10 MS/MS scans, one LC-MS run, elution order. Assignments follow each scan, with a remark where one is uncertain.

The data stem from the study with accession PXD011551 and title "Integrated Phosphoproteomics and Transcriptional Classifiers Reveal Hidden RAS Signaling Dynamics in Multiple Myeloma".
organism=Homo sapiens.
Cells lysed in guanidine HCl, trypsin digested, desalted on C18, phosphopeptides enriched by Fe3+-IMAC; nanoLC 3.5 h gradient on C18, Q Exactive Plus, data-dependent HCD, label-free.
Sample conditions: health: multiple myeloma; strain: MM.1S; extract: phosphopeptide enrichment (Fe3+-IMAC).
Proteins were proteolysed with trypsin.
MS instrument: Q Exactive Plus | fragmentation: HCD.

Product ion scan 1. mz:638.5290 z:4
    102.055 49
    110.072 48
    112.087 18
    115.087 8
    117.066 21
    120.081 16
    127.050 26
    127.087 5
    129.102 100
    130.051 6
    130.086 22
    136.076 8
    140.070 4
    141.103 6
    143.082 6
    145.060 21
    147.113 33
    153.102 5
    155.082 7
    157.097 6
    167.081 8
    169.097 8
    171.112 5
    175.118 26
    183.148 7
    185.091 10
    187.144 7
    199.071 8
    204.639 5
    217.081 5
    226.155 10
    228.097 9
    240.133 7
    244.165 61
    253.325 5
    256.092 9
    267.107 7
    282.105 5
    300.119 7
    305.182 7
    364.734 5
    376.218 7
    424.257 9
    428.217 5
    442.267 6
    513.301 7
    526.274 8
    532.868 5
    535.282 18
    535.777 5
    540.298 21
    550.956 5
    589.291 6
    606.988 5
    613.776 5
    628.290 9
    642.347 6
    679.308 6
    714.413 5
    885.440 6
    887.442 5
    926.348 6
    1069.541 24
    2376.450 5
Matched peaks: 147.11 -> y1 +K, 244.17 -> y2 +P, 442.27 -> y4 +PT, 513.30 -> y5 +A, 642.35 -> y6 +E, 1069.54 -> y10, 535.28 -> y10 2+, 145.06 -> b2 +GS, 129.10 -> y1-H2O, 130.09 -> y1-NH3, 226.16 -> y2-H2O, 424.26 -> y4-H2O, 526.27 -> y10-H2O 2+, 127.05 -> b2-H2O, 256.09 -> b3-H2O, 117.07 -> a2, 613.78 -> parent-H3PO4 4+, 300.12 -> internal PSD, 428.22 -> internal PSDK, 628.29 -> internal PSDKEA, 102.06 -> imm E, 110.07 -> imm H
Possible identities:
1. GSETGS(ph)ETHESDLAPSDKEAPTPK picked at isotope +1 (confidence 30%)
2. GSETGSETHES(ph)DLAPSDKEAPTPK picked at isotope +1 (confidence 25%)
3. GSETGSET(ph)HESDLAPSDKEAPTPK picked at isotope +1 (confidence 15%)
4. GSET(ph)GSETHESDLAPSDKEAPTPK picked at isotope +1 (confidence 10%)

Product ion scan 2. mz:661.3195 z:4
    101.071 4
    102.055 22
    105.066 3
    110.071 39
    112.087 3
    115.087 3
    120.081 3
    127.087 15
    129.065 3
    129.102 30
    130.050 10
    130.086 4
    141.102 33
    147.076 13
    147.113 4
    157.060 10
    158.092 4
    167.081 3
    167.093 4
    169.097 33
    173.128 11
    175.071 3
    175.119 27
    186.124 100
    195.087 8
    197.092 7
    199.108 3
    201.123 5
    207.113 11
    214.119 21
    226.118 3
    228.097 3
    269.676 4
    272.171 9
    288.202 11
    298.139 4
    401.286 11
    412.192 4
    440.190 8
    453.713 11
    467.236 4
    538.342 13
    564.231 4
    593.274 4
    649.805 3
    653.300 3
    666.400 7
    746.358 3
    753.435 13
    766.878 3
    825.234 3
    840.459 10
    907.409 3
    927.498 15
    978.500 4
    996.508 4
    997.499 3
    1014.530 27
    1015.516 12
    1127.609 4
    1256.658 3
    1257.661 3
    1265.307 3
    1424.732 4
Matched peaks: 175.12 -> y1 +R, 288.20 -> y2 +L, 401.29 -> y3 +L, 538.34 -> y4 +H, 269.68 -> y4 2+, 666.40 -> y5 +Q, 753.44 -> y6 +S, 840.46 -> y7 +S, 927.50 -> y8 +S, 1014.53 -> y9 +S, 1127.61 -> y10 +L, 1256.66 -> y11 +E, 214.12 -> b2 +NV, 653.30 -> b7, 158.09 -> y1-NH3, 997.50 -> y9-NH3, 197.09 -> b2-NH3, 186.12 -> a2, 129.07 -> internal AG, 141.10 -> internal PA-CO, 147.08 -> internal SS-CO, 157.06 -> internal SS-H2O, 167.09 -> internal GH-CO, 169.10 -> internal PA, 173.13 -> internal LS-CO, 175.07 -> internal SS, 195.09 -> internal GH, 201.12 -> internal LS, 298.14 -> internal PAE, 440.19 -> internal SSQH, 101.07 -> imm Q, 102.06 -> imm E, 110.07 -> imm H, 112.09 -> imm R-NH3, 1257.66 -> y11 isotope
Possible identities:
1. NVSSAGHGPRSS(ph)PAELSSSSQHLLR picked at isotope +1 (confidence 75%)
2. NVSSAGHGPRS(ph)SPAELSSSSQHLLR picked at isotope +1 (confidence 20%)

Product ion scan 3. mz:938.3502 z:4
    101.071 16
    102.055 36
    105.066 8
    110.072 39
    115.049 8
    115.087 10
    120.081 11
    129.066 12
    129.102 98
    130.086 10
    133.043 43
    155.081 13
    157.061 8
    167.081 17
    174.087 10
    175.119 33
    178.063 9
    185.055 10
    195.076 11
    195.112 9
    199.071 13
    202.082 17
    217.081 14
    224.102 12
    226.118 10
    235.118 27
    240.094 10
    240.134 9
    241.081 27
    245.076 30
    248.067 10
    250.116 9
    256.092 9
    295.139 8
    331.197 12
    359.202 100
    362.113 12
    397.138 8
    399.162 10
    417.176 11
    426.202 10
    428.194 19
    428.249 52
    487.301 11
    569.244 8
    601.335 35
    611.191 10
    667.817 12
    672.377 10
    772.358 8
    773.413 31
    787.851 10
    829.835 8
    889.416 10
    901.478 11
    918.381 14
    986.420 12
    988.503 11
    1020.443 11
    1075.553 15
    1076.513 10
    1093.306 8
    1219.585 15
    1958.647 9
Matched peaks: 175.12 -> y1 +R, 359.20 -> y3 +PS, 487.30 -> y4 +K, 601.34 -> y5 +N, 672.38 -> y6 +A, 773.41 -> y7 +T, 901.48 -> y8 +Q, 988.50 -> y9 +S, 1075.55 -> y10 +S, 1219.59 -> y12 +GS, 667.82 -> y13 2+ +D, 1020.44 -> y19 2+, 202.08 -> b2 +NS, 362.11 -> b3 +C(cam), 787.85 -> y15-NH3 2+, 185.06 -> b2-NH3, 174.09 -> a2, 417.18 -> internal PGFD, 101.07 -> imm Q, 102.06 -> imm E, 120.08 -> imm F, 133.04 -> imm C(cam)
Possible identities:
1. NSC(cam)QDS(ph)EADEETS(ph)PGFDEQEDGSSSQTANKPSR picked at isotope +1 (confidence 60%)
2. NSC(cam)QDSEADEET(ph)S(ph)PGFDEQEDGSSSQTANKPSR picked at isotope +1 (confidence 20%)
3. NSC(cam)QDS(ph)EADEET(ph)SPGFDEQEDGSSSQTANKPSR picked at isotope +1 (confidence 10%)

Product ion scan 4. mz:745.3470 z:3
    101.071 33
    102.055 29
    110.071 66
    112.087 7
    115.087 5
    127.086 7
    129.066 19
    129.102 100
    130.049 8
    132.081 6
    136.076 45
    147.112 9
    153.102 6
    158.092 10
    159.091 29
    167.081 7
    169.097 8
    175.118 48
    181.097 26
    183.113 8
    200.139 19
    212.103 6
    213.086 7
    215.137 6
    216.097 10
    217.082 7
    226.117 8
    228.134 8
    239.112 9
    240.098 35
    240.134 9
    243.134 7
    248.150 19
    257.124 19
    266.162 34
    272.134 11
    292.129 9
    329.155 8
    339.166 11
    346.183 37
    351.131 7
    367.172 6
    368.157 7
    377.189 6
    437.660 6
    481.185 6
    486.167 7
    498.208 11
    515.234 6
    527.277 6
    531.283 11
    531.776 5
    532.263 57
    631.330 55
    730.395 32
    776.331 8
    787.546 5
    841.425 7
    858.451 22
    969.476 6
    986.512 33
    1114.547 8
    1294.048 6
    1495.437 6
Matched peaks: 175.12 -> y1 +R, 346.18 -> y3 +GN, 532.26 -> y4 +W, 631.33 -> y5 +V, 730.40 -> y6 +V, 858.45 -> y7 +Q, 986.51 -> y8 +Q, 266.16 -> b2 +HK, 217.08 -> b3 2+ +S(ph), 158.09 -> y1-NH3, 272.13 -> y2-NH3, 329.16 -> y3-NH3, 515.23 -> y4-NH3, 841.43 -> y7-NH3, 969.48 -> y8-NH3, 248.15 -> b2-H2O, 437.66 -> b7-H2O 2+, 200.14 -> internal NL-CO, 216.10 -> internal TN, 228.13 -> internal NL, 257.12 -> internal QQ, 101.07 -> imm Q, 102.06 -> imm E, 110.07 -> imm H, 112.09 -> imm R-NH3, 159.09 -> imm W
Possible identities:
1. HKS(ph)DNETNLQQQVVWGNR picked at isotope +1 (confidence 65%)
2. HKSDNET(ph)NLQQQVVWGNR picked at isotope +1 (confidence 35%)

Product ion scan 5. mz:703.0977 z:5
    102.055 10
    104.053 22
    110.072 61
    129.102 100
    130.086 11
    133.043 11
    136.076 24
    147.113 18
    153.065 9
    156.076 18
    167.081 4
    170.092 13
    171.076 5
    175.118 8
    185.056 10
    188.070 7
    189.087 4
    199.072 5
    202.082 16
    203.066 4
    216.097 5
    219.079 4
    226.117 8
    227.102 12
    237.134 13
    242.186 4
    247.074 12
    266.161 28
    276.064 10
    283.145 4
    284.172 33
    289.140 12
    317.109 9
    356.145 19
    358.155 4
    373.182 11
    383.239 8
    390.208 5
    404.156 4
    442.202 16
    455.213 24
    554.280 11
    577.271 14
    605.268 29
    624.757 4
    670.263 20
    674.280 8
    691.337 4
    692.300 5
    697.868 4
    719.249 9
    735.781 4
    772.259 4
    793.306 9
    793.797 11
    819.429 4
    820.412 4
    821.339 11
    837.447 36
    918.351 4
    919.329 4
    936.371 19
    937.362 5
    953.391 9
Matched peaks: 147.11 -> y1 +K, 284.17 -> y2 +H, 383.24 -> y3 +V, 837.45 -> y7, 697.87 -> y12 2+, 820.41 -> y14 2+ +NM, 373.18 -> b3 +RSE, 919.33 -> b7, 719.25 -> b11 2+, 129.10 -> y1-H2O, 130.09 -> y1-NH3, 266.16 -> y2-H2O, 819.43 -> y7-H2O, 442.20 -> b4-H3PO4, 605.27 -> b5-H3PO4, 692.30 -> b6-H3PO4, 772.26 -> b6-H2O, 821.34 -> b7-H3PO4, 936.37 -> b8-H3PO4, 670.26 -> b11-H3PO4 2+, 735.78 -> b12-H3PO4 2+, 793.31 -> b13-H3PO4 2+, 171.08 -> internal ST-H2O, 185.06 -> internal DS-H2O, 189.09 -> internal ST, 202.08 -> internal SN, 203.07 -> internal DS, 216.10 -> internal TN, 219.08 -> internal DM-CO, 227.10 -> internal PE, 237.13 -> internal VH, 242.19 -> internal LK, 247.07 -> internal DM, 276.06 -> internal C(cam)D, 317.11 -> internal DSN, 356.15 -> internal PEE, 455.21 -> internal PEEV, 554.28 -> internal PEEVV, 691.34 -> internal PEEVVH, 102.06 -> imm E, 104.05 -> imm M, 110.07 -> imm H, 133.04 -> imm C(cam), 136.08 -> imm Y
Possible identities:
1. RSES(ph)YSEDKC(cam)DMDSTNMDSNLKPEEVVHK picked at isotope +1 (confidence 85%)
2. RS(ph)ESYSEDKC(cam)DMDSTNMDSNLKPEEVVHK picked at isotope +1 (confidence 10%)
Molecular formula: C138H221N40O59PS3

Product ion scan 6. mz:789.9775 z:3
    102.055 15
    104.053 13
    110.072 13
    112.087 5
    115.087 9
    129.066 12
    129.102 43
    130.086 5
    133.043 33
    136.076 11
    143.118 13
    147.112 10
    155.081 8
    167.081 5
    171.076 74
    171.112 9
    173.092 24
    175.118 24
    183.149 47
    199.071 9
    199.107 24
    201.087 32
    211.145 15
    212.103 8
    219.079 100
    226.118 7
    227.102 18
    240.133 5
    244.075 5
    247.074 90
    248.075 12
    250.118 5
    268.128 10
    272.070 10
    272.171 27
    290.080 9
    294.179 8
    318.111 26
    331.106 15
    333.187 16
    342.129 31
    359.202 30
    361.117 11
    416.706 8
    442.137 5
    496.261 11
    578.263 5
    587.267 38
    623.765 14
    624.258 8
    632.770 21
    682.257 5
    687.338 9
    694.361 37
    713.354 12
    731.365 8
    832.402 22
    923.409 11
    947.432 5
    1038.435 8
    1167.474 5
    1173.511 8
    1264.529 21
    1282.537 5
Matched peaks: 175.12 -> y1 +R, 272.17 -> y2 +P, 359.20 -> y3 +S, 496.26 -> y4 +H, 694.36 -> y6 +PT, 247.07 -> b2 +DM, 318.11 -> b3 +A, 923.41 -> y8-H3PO4, 1038.44 -> y9-H3PO4, 1167.47 -> y10-H3PO4, 1264.53 -> y11-H3PO4, 632.77 -> y11-H3PO4 2+, 219.08 -> a2, 342.13 -> internal PED, 361.12 -> internal AEC(cam), 102.06 -> imm E, 104.05 -> imm M, 110.07 -> imm H, 112.09 -> imm R-NH3, 133.04 -> imm C(cam)
Possible identities:
1. DMAEC(cam)STPLPEDC(cam)S(ph)PTHSPR picked at isotope +1 (confidence 95%)
Molecular formula: C91H144N27O39PS3

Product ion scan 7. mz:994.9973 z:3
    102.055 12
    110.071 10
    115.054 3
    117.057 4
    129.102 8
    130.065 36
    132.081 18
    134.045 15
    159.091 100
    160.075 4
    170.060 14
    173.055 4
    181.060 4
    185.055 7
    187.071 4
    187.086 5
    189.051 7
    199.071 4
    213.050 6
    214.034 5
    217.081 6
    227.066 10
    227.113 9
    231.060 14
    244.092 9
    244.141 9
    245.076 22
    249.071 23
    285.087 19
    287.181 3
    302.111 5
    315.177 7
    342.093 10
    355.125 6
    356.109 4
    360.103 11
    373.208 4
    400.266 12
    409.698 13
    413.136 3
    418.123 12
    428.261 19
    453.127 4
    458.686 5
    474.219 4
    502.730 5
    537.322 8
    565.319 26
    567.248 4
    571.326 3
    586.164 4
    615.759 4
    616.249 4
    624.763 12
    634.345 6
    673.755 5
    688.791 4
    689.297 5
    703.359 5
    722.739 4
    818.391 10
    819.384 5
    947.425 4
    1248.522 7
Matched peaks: 134.05 -> y1 +D, 249.07 -> y2 +D, 244.14 -> b2 +SR, 315.18 -> b3 +A, 428.26 -> b4 +I, 565.32 -> b5 +H, 722.74 -> b12 2+, 231.06 -> y2-H2O, 227.11 -> b2-NH3, 634.35 -> b6-H3PO4, 458.69 -> b8-H3PO4 2+, 673.76 -> b12-H3PO4 2+, 287.18 -> a3, 400.27 -> a4, 537.32 -> a5, 173.06 -> internal GD, 187.07 -> internal EG, 217.08 -> internal DE-CO, 227.07 -> internal DE-H2O, 244.09 -> internal DQ, 245.08 -> internal DE, 302.11 -> internal WD, 342.09 -> internal DED-H2O, 360.10 -> internal DED, 102.06 -> imm E, 110.07 -> imm H, 159.09 -> imm W
Possible identities:
1. SRAIHS(ph)S(ph)DEGEDQAGDEDEDDEWDD picked at isotope +1 (confidence 90%)
Molecular formula: C110H158N32O62P2

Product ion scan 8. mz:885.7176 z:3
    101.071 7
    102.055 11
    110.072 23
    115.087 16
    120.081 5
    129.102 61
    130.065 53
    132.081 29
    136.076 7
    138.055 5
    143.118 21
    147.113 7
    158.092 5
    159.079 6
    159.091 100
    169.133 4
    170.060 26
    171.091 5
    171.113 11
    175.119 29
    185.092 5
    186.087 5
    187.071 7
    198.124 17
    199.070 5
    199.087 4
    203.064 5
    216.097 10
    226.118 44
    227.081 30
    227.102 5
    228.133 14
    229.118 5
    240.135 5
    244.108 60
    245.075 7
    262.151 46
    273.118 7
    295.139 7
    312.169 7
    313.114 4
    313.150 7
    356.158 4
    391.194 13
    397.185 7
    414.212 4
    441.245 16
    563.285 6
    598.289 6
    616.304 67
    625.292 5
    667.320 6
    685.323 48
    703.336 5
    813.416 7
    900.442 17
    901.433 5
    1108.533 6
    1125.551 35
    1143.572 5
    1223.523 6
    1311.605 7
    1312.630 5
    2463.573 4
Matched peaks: 175.12 -> y1 +R, 262.15 -> y2 +S, 391.19 -> y3 +E, 616.30 -> y5 +PQ, 244.11 -> b2 +WG, 414.21 -> b4 +LG, 158.09 -> y1-NH3, 598.29 -> y5-H2O, 685.32 -> y6-H3PO4, 813.42 -> y7-H3PO4, 563.29 -> y10-H3PO4 2+, 143.12 -> internal GL-CO, 171.11 -> internal GL, 186.09 -> internal QG, 187.07 -> internal EG, 198.12 -> internal PQ-CO, 216.10 -> internal SQ, 226.12 -> internal PQ, 227.10 -> internal EP, 228.13 -> internal GLG, 229.12 -> internal LD, 245.08 -> internal DE, 273.12 -> internal SQG, 295.14 -> internal PQS-H2O, 313.15 -> internal PQS, 441.25 -> internal PQSK, 101.07 -> imm Q, 102.06 -> imm E, 159.09 -> imm W
Possible identities:
1. WGLGLDDEGSSQGEPQSKS(ph)PQESR picked at isotope +1 (confidence 85%)
Molecular formula: C106H165N32O46P

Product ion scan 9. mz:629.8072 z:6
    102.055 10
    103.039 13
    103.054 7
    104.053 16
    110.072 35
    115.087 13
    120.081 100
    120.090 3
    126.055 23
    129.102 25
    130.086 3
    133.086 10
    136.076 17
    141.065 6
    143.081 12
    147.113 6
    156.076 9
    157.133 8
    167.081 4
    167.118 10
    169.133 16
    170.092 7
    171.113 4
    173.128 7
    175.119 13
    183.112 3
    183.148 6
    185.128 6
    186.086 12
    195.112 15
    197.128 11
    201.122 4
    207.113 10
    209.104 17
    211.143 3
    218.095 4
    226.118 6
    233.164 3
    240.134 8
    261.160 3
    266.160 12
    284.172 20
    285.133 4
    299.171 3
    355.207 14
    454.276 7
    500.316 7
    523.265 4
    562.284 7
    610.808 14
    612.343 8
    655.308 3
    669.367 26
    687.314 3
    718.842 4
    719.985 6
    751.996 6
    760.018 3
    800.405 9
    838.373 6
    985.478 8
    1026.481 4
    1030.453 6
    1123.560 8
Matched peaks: 147.11 -> y1 +K, 284.17 -> y2 +H, 355.21 -> y3 +A, 454.28 -> y4 +V, 612.34 -> y6 +GT, 669.37 -> y7 +G, 800.41 -> y8 +M, 985.48 -> y10 +AN, 143.08 -> b2 +AA, 1123.56 -> b21 2+, 129.10 -> y1-H2O, 130.09 -> y1-NH3, 266.16 -> y2-H2O, 115.09 -> a2, 157.13 -> internal AI-CO, 167.12 -> internal PP-CO, 169.13 -> internal PV-CO, 171.11 -> internal VA, 173.13 -> internal TV-CO, 183.11 -> internal TV-H2O, 183.15 -> internal IP-CO, 185.13 -> internal AI, 186.09 -> internal AN, 195.11 -> internal PP, 197.13 -> internal PV, 201.12 -> internal TV, 209.10 -> internal AH, 211.14 -> internal IP, 233.16 -> internal FL-CO, 261.16 -> internal FL, 299.17 -> internal LAN, 102.06 -> imm E, 104.05 -> imm M, 110.07 -> imm H, 120.08 -> imm F, 136.08 -> imm Y
Possible identities:
1. AAIPPPVYEEQDRPRSPTGPSNS(ph)FLANMGGTVAHK picked at isotope +2 (confidence 40%)
2. AAIPPPVYEEQDRPRS(ph)PTGPSNSFLANMGGTVAHK picked at isotope +2 (confidence 35%)
3. AAIPPPVYEEQDRPRSPTGPS(ph)NSFLANMGGTVAHK picked at isotope +2 (confidence 10%)
4. AAIPPPVYEEQDRPRSPT(ph)GPSNSFLANMGGTVAHK picked at isotope +2 (confidence 5%)

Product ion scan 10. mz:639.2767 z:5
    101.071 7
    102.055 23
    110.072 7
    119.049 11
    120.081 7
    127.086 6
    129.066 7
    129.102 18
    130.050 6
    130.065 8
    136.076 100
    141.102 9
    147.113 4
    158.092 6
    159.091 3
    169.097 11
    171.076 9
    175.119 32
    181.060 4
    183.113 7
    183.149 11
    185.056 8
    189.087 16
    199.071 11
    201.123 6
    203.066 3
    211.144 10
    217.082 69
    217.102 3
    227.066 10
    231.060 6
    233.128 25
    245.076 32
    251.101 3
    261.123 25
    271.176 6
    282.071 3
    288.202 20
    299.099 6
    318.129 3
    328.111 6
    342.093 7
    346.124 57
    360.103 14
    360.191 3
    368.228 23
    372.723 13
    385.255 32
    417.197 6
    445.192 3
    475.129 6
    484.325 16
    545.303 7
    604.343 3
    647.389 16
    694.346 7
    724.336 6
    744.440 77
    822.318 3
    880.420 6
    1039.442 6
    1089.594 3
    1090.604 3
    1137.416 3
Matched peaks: 175.12 -> y1 +R, 288.20 -> y2 +L, 385.26 -> y3 +P, 484.33 -> y4 +V, 647.39 -> y5 +Y, 744.44 -> y6 +P, 372.72 -> y6 2+, 217.08 -> b2 +TD, 346.12 -> b3 +E, 445.19 -> b4 +V, 158.09 -> y1-NH3, 271.18 -> y2-NH3, 368.23 -> y3-NH3, 199.07 -> b2-H2O, 328.11 -> b3-H2O, 189.09 -> a2, 318.13 -> a3, 417.20 -> a4, 101.07 -> internal AG-CO, 129.07 -> internal AG, 141.10 -> internal PA-CO, 169.10 -> internal PA, 183.15 -> internal PL-CO, 203.07 -> internal DD-CO, 211.14 -> internal PL, 227.07 -> internal DE-H2O, 231.06 -> internal DD, 233.13 -> internal PY-CO, 245.08 -> internal DE, 261.12 -> internal PY, 342.09 -> internal DED-H2O, 360.10 -> internal DED, 360.19 -> internal YVP, 475.13 -> internal DEDD, 102.06 -> imm E, 136.08 -> imm Y
Possible identities:
1. TDEVPAGGSRS(ph)EAEDEDDEDYVPYVPLR picked at isotope +2 (confidence 45%)
2. TDEVPAGGS(ph)RSEAEDEDDEDYVPYVPLR picked at isotope +2 (confidence 35%)
3. TDEVPAGGSRSEAEDEDDEDY(ph)VPYVPLR picked at isotope +2 (confidence 10%)